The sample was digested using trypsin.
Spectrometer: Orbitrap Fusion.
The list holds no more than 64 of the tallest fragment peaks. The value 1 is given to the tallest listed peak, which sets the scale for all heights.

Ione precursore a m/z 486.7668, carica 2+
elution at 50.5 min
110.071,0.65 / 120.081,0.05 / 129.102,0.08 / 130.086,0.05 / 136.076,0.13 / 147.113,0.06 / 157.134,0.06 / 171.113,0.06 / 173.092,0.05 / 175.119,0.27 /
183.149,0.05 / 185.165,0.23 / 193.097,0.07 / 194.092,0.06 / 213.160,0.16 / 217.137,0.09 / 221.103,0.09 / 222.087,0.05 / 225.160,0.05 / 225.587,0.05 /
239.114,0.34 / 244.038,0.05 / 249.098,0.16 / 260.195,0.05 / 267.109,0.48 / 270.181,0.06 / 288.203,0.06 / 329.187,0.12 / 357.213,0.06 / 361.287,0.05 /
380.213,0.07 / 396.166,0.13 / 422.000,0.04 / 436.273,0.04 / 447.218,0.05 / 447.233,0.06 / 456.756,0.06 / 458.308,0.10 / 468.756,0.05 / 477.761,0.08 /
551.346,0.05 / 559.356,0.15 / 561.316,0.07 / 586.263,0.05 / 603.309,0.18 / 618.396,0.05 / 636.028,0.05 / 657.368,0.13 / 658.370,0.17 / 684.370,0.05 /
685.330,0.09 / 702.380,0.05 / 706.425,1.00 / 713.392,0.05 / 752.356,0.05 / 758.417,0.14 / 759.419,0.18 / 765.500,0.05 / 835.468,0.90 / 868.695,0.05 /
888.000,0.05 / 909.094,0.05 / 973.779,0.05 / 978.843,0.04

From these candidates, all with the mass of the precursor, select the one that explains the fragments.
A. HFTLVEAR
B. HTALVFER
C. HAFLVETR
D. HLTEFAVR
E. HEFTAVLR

HEFTAVLR, choice E. Tally of matched b and y ions: 2 for A, 3 for B, 2 for C, 2 for D and 9 for E.

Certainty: 99%
Peak identities:
* 175.12 = y1
* 288.20 = y2
* 458.31 = y4
* 559.36 = y5
* 706.43 = y6
* 835.47 = y7
* 267.11 = b2
* 586.26 = b5
* 685.33 = b6
* 249.10 = b2-H2O
* 396.17 = b3-H2O
* 239.11 = a2
* 477.76 = precursor-H2O++
* 171.11 = internal AV
* 173.09 = internal TA
* 185.17 = internal VL-CO
* 213.16 = internal VL
* 110.07 = imm(H)
* 120.08 = imm(F)